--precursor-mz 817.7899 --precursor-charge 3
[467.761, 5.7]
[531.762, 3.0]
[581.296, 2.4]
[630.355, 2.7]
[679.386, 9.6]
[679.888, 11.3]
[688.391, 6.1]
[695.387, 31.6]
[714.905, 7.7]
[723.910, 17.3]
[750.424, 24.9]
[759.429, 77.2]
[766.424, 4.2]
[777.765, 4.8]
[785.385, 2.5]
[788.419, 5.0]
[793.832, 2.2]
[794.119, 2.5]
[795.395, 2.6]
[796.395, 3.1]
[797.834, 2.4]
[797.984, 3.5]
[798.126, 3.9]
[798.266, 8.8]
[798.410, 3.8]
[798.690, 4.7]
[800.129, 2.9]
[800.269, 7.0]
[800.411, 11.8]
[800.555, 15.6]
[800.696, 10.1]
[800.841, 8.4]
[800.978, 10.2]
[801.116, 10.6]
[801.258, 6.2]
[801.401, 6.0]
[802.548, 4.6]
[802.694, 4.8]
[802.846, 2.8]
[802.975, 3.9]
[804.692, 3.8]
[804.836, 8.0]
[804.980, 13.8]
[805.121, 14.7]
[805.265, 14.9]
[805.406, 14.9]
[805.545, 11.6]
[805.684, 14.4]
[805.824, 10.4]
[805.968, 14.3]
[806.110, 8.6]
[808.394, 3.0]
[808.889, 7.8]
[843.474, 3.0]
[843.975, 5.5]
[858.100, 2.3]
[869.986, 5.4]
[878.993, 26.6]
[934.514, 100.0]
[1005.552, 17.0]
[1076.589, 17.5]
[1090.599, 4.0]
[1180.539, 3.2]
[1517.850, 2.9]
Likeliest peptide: PRQPPASVATLASVAAPAAPPASAPR - 0.90
Theoretical neutral mass: 2450.3394 Da
Precursor error: +3.5 ppm
Intensity explained: 55%
Bonds covered: 7 of 25
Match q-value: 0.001
Protein: Splicing factor, arginine/serine-rich 19 (Scaf1, Q5U4C3)
Location: 408-433
Order taken from the database: P1-T10, L11-V14, P17-A18, P20-A24, P25-R26
Peak annotations: 695.387 y_7; 766.424 y_8 +A; 934.514 y_10 +PA; 467.761 y_10^2; 1076.589 y_12 +AA; 1005.552 b_10; 688.391 b_14^2; 723.910 b_15^2 +A; 1517.850 b_16 +A; 759.429 b_16^2; 843.474 b_18^2 +PA; 878.993 b_19^2 +A; 1090.599 b_24^2; 679.386 b_14-H2O^2; 714.905 b_15-H2O^2; 750.424 b_16-H2O^2; 869.986 b_19-H2O^2; 679.888 b_14-H2O^2 M+1; 843.975 b_18^2 M+1

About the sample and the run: The sample derives from Mus musculus. Sample conditions: strain: mouse embryonic stem cells; material: nuclear extract; treatment: DSSO cross-linking; extract: anti-ARID1A immunoprecipitation, high-pH reversed-phase fractionated. Proteins were subjected to digestion with trypsin. For these measurements the instrument was Orbitrap Fusion Lumos and fragmentation was done by CID.